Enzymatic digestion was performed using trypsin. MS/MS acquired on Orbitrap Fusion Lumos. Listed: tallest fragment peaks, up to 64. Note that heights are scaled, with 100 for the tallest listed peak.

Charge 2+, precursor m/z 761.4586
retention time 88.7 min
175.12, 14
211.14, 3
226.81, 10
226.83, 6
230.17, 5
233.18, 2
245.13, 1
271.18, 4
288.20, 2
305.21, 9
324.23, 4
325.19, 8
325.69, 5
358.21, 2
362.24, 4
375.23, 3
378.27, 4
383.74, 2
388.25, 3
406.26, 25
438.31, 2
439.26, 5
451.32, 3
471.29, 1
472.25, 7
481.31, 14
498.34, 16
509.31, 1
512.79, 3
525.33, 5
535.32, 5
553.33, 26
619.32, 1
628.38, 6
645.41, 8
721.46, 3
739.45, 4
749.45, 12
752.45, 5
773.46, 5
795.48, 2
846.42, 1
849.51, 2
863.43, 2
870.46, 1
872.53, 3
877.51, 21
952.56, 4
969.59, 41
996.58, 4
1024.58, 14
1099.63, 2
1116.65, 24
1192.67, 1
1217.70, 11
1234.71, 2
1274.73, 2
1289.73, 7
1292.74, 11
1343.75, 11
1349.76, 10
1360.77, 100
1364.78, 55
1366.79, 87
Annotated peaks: 175.12 y1 +R; 288.20 y2 +L; 498.34 y4 +PL; 645.41 y5 +F; 773.46 y6 +Q; 872.53 y7 +V; 969.59 y8 +P; 1116.65 y9 +F; 406.26 b1 +(+304.21)-T; 553.33 b2 +F; 749.45 b4 +PV; 877.51 b5 +Q; 1024.58 b6 +F; 1234.71 b8 +PL; 271.18 y2-NH3; 481.31 y4-NH3; 628.38 y5-NH3; 952.56 y8-NH3; 1099.63 y9-NH3; 535.32 b2-H2O; 378.27 a1; 525.33 a2; 721.46 a4; 849.51 a5; 996.58 a6; 752.45 parent-H2O²⁺; 211.14 int PL; 245.13 int FP; 324.23 int PLL; 325.19 int PVQ; 358.21 int FPL; 471.29 int FPLL; 472.25 int FPVQ; 305.21 tag ion
Peptide: (+304.21)-TFPVQFPLLR - 0.99
PTMs: a TMTpro tag on the N-terminus
Formula: C68[13C]7H117N15[15N]2O16
Theoretical neutral mass: 1520.9040 Da
Bonds covered: 8 of 9
Observed mass: 1520.903 Da